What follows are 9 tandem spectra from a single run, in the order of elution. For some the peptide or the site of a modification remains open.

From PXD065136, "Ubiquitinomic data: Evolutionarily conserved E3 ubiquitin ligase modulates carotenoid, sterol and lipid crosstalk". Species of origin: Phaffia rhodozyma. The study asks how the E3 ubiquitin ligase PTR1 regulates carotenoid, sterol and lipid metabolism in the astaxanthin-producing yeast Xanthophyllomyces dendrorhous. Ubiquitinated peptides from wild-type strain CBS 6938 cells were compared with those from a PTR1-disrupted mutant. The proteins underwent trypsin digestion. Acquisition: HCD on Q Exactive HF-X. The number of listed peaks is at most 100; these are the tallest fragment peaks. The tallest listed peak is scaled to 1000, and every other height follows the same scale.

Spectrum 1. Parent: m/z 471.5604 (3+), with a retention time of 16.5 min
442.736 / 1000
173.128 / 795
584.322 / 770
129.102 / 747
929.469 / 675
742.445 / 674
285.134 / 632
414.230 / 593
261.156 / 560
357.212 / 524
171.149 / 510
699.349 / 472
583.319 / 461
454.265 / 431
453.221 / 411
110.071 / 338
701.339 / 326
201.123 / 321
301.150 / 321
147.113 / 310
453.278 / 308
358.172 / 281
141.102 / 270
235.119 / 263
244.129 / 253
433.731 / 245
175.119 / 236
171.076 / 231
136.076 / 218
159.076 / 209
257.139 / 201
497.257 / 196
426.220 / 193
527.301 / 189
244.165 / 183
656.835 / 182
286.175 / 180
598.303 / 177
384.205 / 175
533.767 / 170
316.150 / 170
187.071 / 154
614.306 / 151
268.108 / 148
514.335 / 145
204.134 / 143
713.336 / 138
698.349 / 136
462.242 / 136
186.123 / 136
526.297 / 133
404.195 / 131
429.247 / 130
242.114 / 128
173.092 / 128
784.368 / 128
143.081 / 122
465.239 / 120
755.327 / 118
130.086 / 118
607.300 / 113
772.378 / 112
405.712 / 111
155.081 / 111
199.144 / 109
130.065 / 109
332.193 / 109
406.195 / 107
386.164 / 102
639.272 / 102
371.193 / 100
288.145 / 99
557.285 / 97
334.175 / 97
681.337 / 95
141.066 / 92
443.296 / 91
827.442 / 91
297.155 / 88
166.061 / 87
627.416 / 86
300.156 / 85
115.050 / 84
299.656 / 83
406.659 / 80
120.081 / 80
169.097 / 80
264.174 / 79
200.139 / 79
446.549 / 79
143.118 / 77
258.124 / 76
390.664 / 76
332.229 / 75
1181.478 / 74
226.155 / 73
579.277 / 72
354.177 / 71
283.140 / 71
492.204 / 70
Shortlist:
1) EK[GG]AWADTANHR | 0.90
Molecular formula: C59H89N21O20; Neutral mass: 1411.659 Da; Residues whose order the peaks leave open: E1-W4, N9-H10
Labelled peaks:
110.07	imm. H
175.12	y(1)
299.66	y(5)²⁺
354.18	b(2)-H2O
426.22	y(3)
497.26	y(4)
598.30	y(5)
713.34	y(6)
784.37	y(7)

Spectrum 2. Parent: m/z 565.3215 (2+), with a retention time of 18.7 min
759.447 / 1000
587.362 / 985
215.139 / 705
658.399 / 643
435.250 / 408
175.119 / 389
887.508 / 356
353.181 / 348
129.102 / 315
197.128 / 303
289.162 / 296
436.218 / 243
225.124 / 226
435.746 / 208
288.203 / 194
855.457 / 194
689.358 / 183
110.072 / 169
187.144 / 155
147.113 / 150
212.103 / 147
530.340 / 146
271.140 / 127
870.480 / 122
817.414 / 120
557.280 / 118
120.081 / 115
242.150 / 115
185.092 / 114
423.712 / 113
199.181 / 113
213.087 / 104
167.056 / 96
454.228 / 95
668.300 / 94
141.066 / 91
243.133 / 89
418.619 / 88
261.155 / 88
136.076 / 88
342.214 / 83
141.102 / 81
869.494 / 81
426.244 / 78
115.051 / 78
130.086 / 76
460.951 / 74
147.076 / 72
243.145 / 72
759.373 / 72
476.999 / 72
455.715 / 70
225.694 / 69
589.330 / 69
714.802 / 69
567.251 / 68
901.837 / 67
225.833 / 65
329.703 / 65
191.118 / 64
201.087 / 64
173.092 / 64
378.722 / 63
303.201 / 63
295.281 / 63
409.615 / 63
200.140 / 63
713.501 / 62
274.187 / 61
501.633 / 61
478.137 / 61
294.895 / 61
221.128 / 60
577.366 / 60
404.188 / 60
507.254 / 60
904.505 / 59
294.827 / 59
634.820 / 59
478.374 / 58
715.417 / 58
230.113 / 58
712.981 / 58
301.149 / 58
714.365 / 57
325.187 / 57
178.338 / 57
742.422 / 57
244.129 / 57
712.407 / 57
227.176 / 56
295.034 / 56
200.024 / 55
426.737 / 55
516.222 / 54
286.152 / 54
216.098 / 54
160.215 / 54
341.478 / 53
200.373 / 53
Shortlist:
1) ELQTAGK[GG]IR | 0.98
Molecular formula: C47H84N16O16; Neutral mass: 1128.628 Da; Residues whose order the peaks leave open: E1-L2
Labelled peaks:
173.09	TA internal
175.12	y(1)
212.10	QT-H2O internal
215.14	a(2)
225.12	b(2)-H2O
230.11	QT internal
242.15	LQ internal
243.13	b(2)
288.20	y(2)
301.15	QTA internal
329.70	y(5)²⁺
353.18	b(3)-H2O
435.25	y(7)-H2O²⁺
435.75	y(7)-NH3²⁺
454.23	b(4)-H2O
530.34	y(3)
587.36	y(4)
658.40	y(5)
742.42	y(6)-NH3
759.45	y(6)
869.49	y(7)-H2O
870.48	y(7)-NH3
887.51	y(7)

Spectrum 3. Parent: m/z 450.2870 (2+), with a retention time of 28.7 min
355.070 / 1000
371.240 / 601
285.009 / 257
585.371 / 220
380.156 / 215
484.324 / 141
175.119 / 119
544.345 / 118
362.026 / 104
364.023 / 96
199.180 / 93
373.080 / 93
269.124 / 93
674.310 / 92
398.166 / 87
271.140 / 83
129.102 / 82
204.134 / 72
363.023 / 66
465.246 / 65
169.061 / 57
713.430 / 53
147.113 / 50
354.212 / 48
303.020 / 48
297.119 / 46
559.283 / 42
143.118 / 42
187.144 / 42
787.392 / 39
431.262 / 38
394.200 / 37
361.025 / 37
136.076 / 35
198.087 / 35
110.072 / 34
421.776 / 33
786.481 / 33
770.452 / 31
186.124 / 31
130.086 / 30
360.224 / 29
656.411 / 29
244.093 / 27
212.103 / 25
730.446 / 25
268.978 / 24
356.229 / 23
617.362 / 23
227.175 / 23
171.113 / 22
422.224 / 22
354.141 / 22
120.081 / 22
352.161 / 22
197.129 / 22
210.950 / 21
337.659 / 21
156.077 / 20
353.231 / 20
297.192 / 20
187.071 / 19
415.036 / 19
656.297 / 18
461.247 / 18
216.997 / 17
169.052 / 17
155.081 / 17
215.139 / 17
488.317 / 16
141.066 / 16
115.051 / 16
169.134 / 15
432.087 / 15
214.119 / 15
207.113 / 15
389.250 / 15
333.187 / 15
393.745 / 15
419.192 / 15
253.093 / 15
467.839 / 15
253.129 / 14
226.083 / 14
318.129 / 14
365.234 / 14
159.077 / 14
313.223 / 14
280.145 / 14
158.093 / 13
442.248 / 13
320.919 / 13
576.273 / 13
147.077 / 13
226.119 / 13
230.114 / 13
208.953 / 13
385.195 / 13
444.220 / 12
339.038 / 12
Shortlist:
1) LK[GG]LNLGK | 0.75
Neutral mass: 898.559 Da
Labelled peaks:
129.10	y(1)-H2O
130.09	y(1)-NH3
147.11	y(1)
186.12	y(2)-H2O
204.13	y(2)
356.23	b(2)
393.75	y(6)²⁺
431.26	y(4)
544.35	y(5)
786.48	y(6)

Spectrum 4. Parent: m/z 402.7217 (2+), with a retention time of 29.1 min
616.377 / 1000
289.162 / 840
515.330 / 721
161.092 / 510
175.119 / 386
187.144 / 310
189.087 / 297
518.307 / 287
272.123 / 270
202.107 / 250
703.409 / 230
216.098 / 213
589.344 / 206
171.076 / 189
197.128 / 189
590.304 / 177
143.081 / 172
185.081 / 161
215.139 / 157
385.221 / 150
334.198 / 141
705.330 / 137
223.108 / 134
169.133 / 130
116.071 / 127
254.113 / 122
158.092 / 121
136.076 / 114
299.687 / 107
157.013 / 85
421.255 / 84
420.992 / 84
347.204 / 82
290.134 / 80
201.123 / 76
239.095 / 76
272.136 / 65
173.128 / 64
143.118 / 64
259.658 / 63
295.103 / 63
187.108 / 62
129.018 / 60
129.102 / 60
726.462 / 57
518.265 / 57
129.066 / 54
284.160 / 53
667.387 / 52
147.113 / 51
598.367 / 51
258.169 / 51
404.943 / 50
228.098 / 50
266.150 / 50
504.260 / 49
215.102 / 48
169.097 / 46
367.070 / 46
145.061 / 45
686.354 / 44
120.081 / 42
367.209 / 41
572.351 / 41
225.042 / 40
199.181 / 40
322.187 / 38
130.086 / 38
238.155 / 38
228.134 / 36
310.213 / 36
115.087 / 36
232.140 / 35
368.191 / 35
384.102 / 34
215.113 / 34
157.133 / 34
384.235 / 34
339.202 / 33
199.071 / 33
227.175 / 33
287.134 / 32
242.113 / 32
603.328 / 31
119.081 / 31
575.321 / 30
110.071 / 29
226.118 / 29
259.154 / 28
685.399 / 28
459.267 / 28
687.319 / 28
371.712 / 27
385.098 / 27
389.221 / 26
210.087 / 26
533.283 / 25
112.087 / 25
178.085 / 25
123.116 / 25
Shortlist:
1) TNAPVFR | 0.70
Neutral mass: 803.429 Da
Labelled peaks:
112.09	imm. R-NH3
120.08	imm. F
158.09	y(1)-NH3
175.12	y(1)
199.07	b(2)-NH3
216.10	b(2)
259.66	y(4)²⁺
287.13	b(3)
322.19	y(2)
421.26	y(3)
518.31	y(4)
589.34	y(5)
686.35	y(6)-NH3

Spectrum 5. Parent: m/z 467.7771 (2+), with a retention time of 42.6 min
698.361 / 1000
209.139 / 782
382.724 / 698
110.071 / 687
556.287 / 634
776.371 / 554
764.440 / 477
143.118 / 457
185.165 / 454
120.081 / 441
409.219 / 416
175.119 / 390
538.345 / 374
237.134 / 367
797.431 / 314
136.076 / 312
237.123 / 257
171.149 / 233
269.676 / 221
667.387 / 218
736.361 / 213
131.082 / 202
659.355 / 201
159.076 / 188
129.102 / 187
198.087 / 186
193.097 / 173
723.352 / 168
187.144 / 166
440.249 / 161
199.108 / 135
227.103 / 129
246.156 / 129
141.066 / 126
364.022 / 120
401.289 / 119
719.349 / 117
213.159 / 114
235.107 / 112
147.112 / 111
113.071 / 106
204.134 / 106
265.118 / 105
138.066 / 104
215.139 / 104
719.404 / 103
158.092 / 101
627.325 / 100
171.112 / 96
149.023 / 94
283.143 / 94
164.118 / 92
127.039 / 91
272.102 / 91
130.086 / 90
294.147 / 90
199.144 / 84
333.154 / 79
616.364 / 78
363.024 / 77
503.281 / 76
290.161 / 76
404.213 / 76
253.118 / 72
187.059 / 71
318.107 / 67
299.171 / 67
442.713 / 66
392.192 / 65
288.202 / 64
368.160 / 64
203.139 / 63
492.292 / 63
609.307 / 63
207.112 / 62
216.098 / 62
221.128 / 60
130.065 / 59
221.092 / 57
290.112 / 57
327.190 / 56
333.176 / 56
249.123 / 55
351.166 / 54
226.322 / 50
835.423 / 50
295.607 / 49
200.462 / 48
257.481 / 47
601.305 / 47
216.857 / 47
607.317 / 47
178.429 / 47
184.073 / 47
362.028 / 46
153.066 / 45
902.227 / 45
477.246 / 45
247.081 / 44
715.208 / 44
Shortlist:
1) GLPEHLIR | 0.95
Molecular formula: C42H71N13O11; Neutral mass: 933.540 Da; Residues whose order the peaks leave open: G1-L2
Labelled peaks:
110.07	imm. H
143.12	a(2)
158.09	y(1)-NH3
171.11	b(2)
175.12	y(1)
269.68	y(4)²⁺
288.20	y(2)
382.72	y(6)²⁺
401.29	y(3)
477.25	LPEH internal
538.35	y(4)
667.39	y(5)
764.44	y(6)
Another precursor seems to contribute: GTGYFYAR (2+, m/z 467.73): b(2) 159.08, b(3) 216.10, y(2) 246.16, y(3) 409.22, y(4) 556.29, y(5) 719.35, y(6) 776.37

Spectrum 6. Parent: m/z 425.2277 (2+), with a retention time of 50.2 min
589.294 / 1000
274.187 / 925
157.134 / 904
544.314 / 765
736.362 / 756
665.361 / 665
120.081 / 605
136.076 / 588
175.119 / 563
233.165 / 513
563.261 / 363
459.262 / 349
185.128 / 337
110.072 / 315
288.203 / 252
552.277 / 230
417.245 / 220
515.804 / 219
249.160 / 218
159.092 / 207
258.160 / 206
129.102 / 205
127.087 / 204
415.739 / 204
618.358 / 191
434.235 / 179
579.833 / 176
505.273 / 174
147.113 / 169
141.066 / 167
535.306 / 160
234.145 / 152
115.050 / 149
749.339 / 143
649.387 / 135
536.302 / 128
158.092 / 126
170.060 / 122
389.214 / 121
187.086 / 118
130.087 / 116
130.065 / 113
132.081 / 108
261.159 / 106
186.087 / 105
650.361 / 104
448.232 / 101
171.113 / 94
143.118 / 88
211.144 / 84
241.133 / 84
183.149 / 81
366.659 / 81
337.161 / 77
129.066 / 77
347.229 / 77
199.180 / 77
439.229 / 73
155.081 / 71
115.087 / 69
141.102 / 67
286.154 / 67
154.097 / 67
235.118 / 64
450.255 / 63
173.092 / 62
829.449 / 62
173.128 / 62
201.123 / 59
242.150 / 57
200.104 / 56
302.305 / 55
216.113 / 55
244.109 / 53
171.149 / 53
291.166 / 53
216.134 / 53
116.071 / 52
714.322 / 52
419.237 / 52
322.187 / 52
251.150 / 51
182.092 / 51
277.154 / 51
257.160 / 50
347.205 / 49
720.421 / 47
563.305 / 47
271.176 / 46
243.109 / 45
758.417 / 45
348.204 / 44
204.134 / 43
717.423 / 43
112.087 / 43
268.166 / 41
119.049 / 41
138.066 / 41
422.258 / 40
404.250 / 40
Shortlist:
1) IFGDEIR | 0.75
Neutral mass: 848.441 Da
Labelled peaks:
112.09	imm. R-NH3
120.08	imm. F
158.09	y(1)-NH3
175.12	y(1)
233.17	a(2)
261.16	b(2)
271.18	y(2)-NH3
288.20	y(2)
417.25	y(3)
589.29	y(5)
736.36	y(6)

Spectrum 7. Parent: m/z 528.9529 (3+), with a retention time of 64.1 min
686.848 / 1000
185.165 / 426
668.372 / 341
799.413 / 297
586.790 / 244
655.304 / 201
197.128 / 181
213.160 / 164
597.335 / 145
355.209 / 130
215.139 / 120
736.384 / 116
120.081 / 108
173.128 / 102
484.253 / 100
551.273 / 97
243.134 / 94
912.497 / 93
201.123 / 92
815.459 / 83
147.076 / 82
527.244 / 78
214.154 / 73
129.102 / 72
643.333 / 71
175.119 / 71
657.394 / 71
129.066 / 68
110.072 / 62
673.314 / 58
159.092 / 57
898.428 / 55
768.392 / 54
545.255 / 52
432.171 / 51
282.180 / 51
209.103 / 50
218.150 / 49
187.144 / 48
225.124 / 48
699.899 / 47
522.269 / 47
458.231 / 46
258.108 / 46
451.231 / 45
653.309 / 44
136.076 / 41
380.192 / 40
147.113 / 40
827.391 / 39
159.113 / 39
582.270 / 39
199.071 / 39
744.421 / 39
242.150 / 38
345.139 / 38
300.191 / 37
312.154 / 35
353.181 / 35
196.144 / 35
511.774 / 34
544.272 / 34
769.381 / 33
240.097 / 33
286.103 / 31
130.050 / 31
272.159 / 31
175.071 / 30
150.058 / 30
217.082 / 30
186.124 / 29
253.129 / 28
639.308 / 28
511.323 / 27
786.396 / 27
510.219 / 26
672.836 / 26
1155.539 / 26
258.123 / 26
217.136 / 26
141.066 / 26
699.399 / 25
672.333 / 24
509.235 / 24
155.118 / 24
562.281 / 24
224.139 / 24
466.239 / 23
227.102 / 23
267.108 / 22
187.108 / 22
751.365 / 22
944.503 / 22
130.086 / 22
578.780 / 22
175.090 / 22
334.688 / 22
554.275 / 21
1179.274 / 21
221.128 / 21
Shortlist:
1) LVSIAWAC[Carbamidomethyl]RPQQR | 0.98
Molecular formula: C69H113N23O18S; Neutral mass: 1583.837 Da; Residues whose order the peaks leave open: A7-Q12
Labelled peaks:
159.09	imm. W
175.12	y(1)
185.17	a(2)
213.16	b(2)
272.16	SIA internal
282.18	b(3)-H2O
300.19	b(3)
458.23	y(7)²⁺
551.27	y(8)²⁺
586.79	y(9)²⁺
643.33	y(10)²⁺
686.85	y(11)²⁺
736.38	y(12)²⁺
827.39	y(6)-NH3
898.43	y(7)-NH3
1155.54	y(9)-NH3

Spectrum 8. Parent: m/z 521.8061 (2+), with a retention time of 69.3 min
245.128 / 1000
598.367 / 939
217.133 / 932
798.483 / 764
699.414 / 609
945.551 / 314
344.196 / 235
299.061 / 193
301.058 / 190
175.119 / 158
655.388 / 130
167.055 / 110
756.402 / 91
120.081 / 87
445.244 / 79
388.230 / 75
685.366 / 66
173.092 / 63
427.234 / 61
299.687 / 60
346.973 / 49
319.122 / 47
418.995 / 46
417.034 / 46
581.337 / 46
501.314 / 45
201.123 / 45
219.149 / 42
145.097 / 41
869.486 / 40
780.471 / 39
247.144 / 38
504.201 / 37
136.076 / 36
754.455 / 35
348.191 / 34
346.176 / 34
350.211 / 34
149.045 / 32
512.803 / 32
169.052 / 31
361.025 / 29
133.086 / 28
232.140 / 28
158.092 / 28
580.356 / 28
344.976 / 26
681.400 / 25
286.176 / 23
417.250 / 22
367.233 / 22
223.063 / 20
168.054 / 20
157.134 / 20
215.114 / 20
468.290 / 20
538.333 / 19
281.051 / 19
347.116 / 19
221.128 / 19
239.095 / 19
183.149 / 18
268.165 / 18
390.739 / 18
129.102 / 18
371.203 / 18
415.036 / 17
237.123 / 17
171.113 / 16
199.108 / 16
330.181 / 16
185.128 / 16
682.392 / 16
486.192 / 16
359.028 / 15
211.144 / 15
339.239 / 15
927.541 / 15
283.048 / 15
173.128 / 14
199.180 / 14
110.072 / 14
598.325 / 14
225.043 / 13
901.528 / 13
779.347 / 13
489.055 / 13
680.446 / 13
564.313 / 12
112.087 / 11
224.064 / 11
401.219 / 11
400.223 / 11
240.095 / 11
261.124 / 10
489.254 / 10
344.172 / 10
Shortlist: unassigned
Neutral mass: 1041.598 Da

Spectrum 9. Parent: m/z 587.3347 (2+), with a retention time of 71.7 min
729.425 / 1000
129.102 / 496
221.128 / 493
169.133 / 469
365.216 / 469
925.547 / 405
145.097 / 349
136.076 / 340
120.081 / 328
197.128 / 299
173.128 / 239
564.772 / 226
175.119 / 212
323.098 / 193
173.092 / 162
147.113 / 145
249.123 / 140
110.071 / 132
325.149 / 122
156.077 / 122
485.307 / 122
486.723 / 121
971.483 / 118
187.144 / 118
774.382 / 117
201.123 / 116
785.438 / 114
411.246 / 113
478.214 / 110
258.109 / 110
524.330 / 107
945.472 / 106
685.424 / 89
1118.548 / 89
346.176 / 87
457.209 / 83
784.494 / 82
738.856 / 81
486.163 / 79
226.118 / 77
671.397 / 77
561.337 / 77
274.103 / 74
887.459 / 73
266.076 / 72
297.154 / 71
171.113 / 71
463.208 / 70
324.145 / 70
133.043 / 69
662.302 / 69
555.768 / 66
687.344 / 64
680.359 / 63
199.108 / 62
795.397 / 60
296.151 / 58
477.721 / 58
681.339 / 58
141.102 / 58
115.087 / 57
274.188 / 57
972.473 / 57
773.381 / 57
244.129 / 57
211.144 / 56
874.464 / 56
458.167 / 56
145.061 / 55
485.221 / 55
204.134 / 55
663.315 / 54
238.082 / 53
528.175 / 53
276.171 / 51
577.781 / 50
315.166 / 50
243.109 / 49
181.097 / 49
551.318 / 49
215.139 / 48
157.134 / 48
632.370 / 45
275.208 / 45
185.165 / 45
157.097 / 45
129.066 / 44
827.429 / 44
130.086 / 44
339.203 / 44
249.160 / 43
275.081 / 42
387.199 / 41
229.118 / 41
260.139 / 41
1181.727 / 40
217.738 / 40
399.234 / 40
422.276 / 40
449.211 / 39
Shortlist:
1) TFPVPASSVIR | 0.85
Molecular formula: C54H88N14O15; Neutral mass: 1172.655 Da; Residues whose order the peaks leave open: T1-F2, S7-I10
Labelled peaks:
120.08	imm. F
175.12	y(1)
221.13	a(2)
249.12	b(2)
346.18	b(3)
365.22	y(7)²⁺
561.34	y(5)
632.37	y(6)
729.43	y(7)
925.55	y(9)